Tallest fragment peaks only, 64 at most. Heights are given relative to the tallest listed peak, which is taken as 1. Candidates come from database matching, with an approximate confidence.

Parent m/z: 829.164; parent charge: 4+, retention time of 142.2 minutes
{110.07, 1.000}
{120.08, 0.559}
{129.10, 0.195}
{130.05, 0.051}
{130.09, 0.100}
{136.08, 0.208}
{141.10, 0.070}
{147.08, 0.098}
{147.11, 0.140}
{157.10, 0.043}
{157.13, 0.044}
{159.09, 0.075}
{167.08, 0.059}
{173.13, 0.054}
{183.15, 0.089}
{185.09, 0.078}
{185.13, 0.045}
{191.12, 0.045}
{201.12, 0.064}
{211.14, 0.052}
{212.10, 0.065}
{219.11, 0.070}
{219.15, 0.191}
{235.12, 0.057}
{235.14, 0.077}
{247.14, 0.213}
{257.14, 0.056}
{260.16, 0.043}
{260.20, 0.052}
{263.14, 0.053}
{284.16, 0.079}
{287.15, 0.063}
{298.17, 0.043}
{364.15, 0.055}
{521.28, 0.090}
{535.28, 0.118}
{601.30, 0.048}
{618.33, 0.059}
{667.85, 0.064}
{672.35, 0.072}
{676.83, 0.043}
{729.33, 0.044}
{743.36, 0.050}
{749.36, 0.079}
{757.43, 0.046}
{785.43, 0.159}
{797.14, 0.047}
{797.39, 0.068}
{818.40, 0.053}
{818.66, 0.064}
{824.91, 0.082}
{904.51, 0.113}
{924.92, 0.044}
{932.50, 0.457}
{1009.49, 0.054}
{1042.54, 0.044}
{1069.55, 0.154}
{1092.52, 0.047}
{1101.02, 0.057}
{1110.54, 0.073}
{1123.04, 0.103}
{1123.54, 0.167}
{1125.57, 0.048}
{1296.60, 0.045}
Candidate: FRAPEALFHPSVLGLESAGIDETTYNSILK with a calcium ion in place of two protons (+37.947 Da) (unlocalised)
Assignment confidence: 40%
Measured neutral mass: 3312.627 Da
Identified fragments: y1 (147.11); y2 (260.20); y17^2+ (924.92); y21^2+ (1123.04); b5 (601.30); b6 (672.35); b7 (785.43); b8 (932.50); b9 (1069.55); b9^2+ (535.28); b19^2+ (1009.49); b21^2+ (1123.54); b21^3+ (749.36); y1-H2O (129.10); y1-NH3 (130.09); b2-NH3 (287.15); b12-H2O^2+ (667.85); a7 (757.43); a8 (904.51); parent-NH3^4+ (824.91); int(PS-CO) (157.10); int(AL-CO) (157.13); int(PS-H2O) (167.08); int(SI-CO) (173.13); int(PS) (185.09); int(AL) (185.13); int(SI) (201.12); int(HP) (235.12); int(PSV) (284.16); immonium H (110.07); immonium F (120.08); immonium Y (136.08)

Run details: Derived from Saccharomycopsis capsularis. Experimental condition: strain: CBS5638; material: cells; time: 3 days (vegetative growth); medium: YPD agar. Proteins were subjected to digestion with trypsin. Fragmentation was carried out by HCD, with Q Exactive as the instrument.